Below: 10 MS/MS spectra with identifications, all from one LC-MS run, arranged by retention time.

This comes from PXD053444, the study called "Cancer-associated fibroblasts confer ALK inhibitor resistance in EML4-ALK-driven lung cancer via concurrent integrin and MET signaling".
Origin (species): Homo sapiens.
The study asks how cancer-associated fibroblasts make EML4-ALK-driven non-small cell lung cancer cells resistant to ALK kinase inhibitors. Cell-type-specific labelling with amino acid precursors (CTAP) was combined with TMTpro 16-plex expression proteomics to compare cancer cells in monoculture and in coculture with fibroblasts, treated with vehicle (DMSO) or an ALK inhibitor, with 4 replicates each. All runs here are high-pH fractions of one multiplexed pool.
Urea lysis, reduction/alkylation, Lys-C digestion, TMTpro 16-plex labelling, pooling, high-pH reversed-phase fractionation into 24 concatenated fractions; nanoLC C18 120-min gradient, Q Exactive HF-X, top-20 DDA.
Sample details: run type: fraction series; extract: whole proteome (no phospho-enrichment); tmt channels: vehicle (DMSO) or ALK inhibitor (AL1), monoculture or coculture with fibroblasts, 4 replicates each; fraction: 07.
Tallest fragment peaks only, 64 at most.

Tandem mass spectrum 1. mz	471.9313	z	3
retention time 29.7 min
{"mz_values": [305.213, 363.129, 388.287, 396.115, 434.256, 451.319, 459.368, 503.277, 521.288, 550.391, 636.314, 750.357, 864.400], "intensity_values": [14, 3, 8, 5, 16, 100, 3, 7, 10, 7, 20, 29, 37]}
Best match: (tmtpro)-ESDNNVK(tmtpro)
Confidence: confident, 99%
Elemental formula: C47[13C]14H102N12[15N]4O21; Monoisotopic mass: 1412.7757 Da; Precursor error: -2.5 ppm; Stretches of unproven order: none
Fragment matches: 451.319 y1 | 550.391 y2 | 434.256 b1 | 521.288 b2 | 636.314 b3 | 750.357 b4 | 864.400 b5 | 503.277 b2-H2O | 305.213 whole tag

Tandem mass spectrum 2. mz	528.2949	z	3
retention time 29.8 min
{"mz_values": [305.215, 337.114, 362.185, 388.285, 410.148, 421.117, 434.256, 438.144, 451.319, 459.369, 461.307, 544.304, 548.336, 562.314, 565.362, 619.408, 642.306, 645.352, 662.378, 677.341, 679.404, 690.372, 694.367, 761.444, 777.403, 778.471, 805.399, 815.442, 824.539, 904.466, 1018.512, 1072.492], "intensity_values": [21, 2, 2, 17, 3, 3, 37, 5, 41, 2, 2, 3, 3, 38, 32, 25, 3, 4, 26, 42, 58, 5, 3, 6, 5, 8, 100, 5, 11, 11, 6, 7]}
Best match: (tmtpro)-EQDQVNNK(tmtpro)
Confidence: confident, 99%
Elemental formula: C54[13C]14H113N15[15N]4O23; Monoisotopic mass: 1581.8608 Da; Precursor error: +1.3 ppm; Stretches of unproven order: none
Fragment matches: 451.319 y1 | 565.362 y2 | 679.404 y3 | 778.471 y4 | 434.256 b1 | 562.314 b2 | 677.341 b3 | 805.399 b4 | 904.466 b5 | 1018.512 b6 | 548.336 y2-NH3 | 662.378 y3-NH3 | 761.444 y4-NH3 | 544.304 b2-H2O | 777.403 a4 | 305.215 whole tag

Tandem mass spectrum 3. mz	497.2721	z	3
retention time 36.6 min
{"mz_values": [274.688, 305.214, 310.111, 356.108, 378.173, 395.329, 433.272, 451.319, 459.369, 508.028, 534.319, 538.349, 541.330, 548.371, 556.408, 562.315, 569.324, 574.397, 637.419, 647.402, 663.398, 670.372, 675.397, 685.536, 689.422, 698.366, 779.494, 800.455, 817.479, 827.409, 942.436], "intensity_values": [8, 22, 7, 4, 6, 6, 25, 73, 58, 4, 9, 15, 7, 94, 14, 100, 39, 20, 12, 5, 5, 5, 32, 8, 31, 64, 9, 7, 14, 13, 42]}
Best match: (tmtpro)-TYEEDPK(tmtpro)
Confidence: confident, 98%
Elemental formula: C54[13C]14H106N10[15N]4O22; Monoisotopic mass: 1488.7957 Da; Precursor error: -0.8 ppm; Stretches of unproven order: T1-Y2
Fragment matches: 451.319 y1 | 548.371 y2 | 274.688 y2(2+) | 663.398 y3 | 569.324 b2 | 698.366 b3 | 827.409 b4 | 942.436 b5 | 541.330 a2 | 670.372 a3 | 305.214 whole tag

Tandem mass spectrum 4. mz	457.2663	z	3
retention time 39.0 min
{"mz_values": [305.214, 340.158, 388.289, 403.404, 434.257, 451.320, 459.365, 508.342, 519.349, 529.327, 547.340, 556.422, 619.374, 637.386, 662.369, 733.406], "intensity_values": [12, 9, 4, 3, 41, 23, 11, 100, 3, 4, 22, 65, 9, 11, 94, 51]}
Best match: (tmtpro)-EIDAEGK(tmtpro)
Confidence: confident, 99%
Elemental formula: C47[13C]14H102N10[15N]4O20; Monoisotopic mass: 1368.7746 Da; Precursor error: +1.8 ppm; Stretches of unproven order: none
Fragment matches: 451.320 y1 | 508.342 y2 | 637.386 y3 | 434.257 b1 | 547.340 b2 | 662.369 b3 | 733.406 b4 | 619.374 y3-H2O | 529.327 b2-H2O | 519.349 a2 | 305.214 whole tag

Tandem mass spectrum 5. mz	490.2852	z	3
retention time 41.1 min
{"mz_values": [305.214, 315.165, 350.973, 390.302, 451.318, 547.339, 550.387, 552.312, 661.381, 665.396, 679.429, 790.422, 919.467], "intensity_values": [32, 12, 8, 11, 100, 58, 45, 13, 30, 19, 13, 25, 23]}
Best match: (tmtpro)-IENEEVK(tmtpro)
Confidence: fairly confident, 90%
Elemental formula: C52[13C]14H111N11[15N]4O21; Monoisotopic mass: 1467.8430 Da; Precursor error: -6.3 ppm; Stretches of unproven order: I1-E2
Fragment matches: 451.318 y1 | 550.387 y2 | 679.429 y3 | 547.339 b2 | 661.381 b3 | 790.422 b4 | 919.467 b5 | 390.302 a1 | 305.214 whole tag

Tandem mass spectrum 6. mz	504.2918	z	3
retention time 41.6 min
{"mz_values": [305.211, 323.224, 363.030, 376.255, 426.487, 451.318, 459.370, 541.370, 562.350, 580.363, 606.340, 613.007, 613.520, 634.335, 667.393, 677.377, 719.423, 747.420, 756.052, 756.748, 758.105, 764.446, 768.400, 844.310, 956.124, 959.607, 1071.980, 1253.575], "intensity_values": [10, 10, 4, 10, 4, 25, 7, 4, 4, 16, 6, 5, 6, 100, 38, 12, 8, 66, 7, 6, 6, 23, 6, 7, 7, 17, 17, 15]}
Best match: (tmtpro)-AEELPSEK(tmtpro)
Confidence: confident, 99%
Elemental formula: C54[13C]14H113N11[15N]4O22; Monoisotopic mass: 1509.8536 Da; Precursor error: +0.0 ppm; Stretches of unproven order: none
Fragment matches: 451.318 y1 | 580.363 y2 | 667.393 y3 | 764.446 y4 | 376.255 b1 | 634.335 b3 | 747.420 b4 | 562.350 y2-H2O | 606.340 a3 | 719.423 a4 | 305.211 whole tag

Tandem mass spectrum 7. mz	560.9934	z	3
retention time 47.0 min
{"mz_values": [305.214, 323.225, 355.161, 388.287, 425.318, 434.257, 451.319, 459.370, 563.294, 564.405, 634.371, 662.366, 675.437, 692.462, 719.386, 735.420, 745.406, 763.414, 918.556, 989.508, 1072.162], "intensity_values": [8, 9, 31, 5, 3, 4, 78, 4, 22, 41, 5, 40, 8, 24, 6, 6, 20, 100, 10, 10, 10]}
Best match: (tmtpro)-EEVTPEQLK(tmtpro)
Confidence: confident, 99%
Elemental formula: C62[13C]14H127N13[15N]4O24; Monoisotopic mass: 1679.9591 Da; Precursor error: -0.4 ppm; Stretches of unproven order: P5-E6
Fragment matches: 451.319 y1 | 564.405 y2 | 692.462 y3 | 918.556 y5 | 434.257 b1 | 563.294 b2 | 662.366 b3 | 763.414 b4 | 989.508 b6 | 675.437 y3-NH3 | 745.406 b4-H2O | 634.371 a3 | 735.420 a4 | 355.161 internal PEQ | 305.214 whole tag

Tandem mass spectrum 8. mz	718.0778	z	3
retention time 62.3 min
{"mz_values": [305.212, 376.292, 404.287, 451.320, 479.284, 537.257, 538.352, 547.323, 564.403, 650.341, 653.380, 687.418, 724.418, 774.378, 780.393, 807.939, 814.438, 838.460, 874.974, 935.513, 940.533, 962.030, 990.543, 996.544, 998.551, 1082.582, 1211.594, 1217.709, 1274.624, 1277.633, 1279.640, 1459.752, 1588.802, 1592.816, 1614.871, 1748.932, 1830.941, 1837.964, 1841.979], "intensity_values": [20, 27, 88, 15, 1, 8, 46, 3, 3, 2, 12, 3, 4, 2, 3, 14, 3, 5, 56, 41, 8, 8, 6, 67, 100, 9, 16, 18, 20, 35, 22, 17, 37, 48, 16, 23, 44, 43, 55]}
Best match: (tmtpro)-VPWNRLFPNADSK(tmtpro)
Confidence: confident, 99%
Elemental formula: C87[13C]14H156N22[15N]4O25; Monoisotopic mass: 2151.2086 Da; Precursor error: +1.4 ppm; Stretches of unproven order: P2-W3, N4-R5
Fragment matches: 451.320 y1 | 538.352 y2 | 653.380 y3 | 724.418 y4 | 838.460 y5 | 935.513 y6 | 1082.582 y7 | 1748.932 y12 | 874.974 y12(2+) | 404.287 b1 | 687.418 b3 | 479.284 b5(2+) | 1217.709 b7 | 1614.871 b11 | 807.939 b11(2+) | 940.533 b5-NH3 | 376.292 a1 | 814.438 internal PWNRLF

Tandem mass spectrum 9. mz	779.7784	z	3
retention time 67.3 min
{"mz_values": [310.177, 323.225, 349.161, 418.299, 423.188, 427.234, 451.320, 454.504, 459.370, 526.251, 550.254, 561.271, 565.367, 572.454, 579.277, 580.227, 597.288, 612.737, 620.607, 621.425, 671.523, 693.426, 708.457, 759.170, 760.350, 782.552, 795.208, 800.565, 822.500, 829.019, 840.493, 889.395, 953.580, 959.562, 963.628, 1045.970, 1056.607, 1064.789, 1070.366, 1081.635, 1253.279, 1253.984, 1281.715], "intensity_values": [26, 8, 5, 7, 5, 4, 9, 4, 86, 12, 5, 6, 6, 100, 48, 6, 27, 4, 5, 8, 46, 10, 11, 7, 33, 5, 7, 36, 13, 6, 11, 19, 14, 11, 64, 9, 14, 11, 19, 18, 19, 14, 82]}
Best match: (tmtpro)-LFQFLQAEPHNSLGK(tmtpro)
Confidence: confident, 99%
Elemental formula: C96[13C]14H171N23[15N]4O28; Monoisotopic mass: 2336.3138 Da; Precursor error: -0.2 ppm; Stretches of unproven order: A7-E8, L13-G14
Fragment matches: 451.320 y1 | 621.425 y3 | 708.457 y4 | 822.500 y5 | 959.562 y6 | 1056.607 y7 | 418.299 b1 | 565.367 b2 | 693.426 b3 | 840.493 b4 | 953.580 b5 | 1081.635 b6 | 1281.715 b8 | 349.161 internal PHN

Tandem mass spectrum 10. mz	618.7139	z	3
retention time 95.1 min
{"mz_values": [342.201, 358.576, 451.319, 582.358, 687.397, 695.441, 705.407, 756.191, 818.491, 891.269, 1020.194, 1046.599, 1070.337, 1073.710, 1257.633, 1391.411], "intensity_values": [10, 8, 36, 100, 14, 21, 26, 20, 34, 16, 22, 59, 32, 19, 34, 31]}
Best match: (tmtpro)-AVETLLDLIMK(tmtpro)
Confidence: confident, 99%
Elemental formula: C72[13C]14H150N14[15N]4O23S; Monoisotopic mass: 1853.1193 Da; Precursor error: +0.3 ppm; Stretches of unproven order: A1-T4, L6-D7
Fragment matches: 451.319 y1 | 582.358 y2 | 695.441 y3 | 705.407 b4 | 818.491 b5 | 1046.599 b7 | 687.397 b4-H2O | 342.201 internal LLD